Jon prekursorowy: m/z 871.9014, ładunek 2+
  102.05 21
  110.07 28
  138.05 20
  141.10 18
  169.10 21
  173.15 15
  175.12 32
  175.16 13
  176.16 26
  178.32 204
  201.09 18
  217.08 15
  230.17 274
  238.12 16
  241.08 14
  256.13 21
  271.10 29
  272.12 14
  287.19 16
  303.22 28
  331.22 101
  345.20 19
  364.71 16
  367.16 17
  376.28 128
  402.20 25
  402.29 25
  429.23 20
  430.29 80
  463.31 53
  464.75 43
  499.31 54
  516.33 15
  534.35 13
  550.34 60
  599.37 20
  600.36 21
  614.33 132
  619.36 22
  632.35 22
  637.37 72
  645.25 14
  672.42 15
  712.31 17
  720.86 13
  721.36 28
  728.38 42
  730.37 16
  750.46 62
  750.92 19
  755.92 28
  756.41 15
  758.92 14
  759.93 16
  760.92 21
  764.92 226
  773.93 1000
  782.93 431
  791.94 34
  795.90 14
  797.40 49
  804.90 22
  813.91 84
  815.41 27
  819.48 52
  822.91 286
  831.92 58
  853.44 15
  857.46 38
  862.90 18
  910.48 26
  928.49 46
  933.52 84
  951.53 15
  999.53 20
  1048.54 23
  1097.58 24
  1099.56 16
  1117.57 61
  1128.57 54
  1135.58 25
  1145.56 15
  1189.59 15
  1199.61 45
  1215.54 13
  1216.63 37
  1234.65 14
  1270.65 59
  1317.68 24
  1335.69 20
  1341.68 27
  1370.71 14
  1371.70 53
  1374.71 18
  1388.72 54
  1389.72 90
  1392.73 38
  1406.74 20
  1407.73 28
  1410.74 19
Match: [TMT6plex]-TVS[Phospho]DNS[Phospho]LSSSK[TMT6plex] (prob. 75%) or [TMT6plex]-TVS[Phospho]DNSLS[Phospho]SSK[TMT6plex] (prob. 25%)
Protein match: Formin-binding protein 1 (Fnbp1, Q80TY0)
Species: Mus musculus
Precursor neutral mass: 1741.788 Da
Annotated peaks, taking the likeliest candidate:
230.17,whole tag
303.22,a1+
331.22,b1+
376.28,y1+
402.29,a2+
430.29,b2+
463.31,y2+
499.31,b3-H3PO4+
550.34,y3+
614.33,b4-H3PO4+
619.36,y4-H2O+
637.37,y4+
712.31,b4+
728.38,b5-H3PO4+
750.46,y5+
819.48,y6-H3PO4+
822.91,prec-H3PO4++
862.90,prec-H2O++
933.52,y7-H3PO4+
1048.54,y8-H3PO4+
1215.54,y9-H3PO4+

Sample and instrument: The sample material stems from Mus musculus. The sample: strain: C57BL/6J; material: quadriceps muscle; extract: TiO2 phosphopeptide enrichment (acetyl-lysine flow-through); sex: female; mixed groups: young, aged, aged + Corylin, pooled reference. Cleavage enzyme: trypsin. Spectrometer: Orbitrap Fusion Lumos.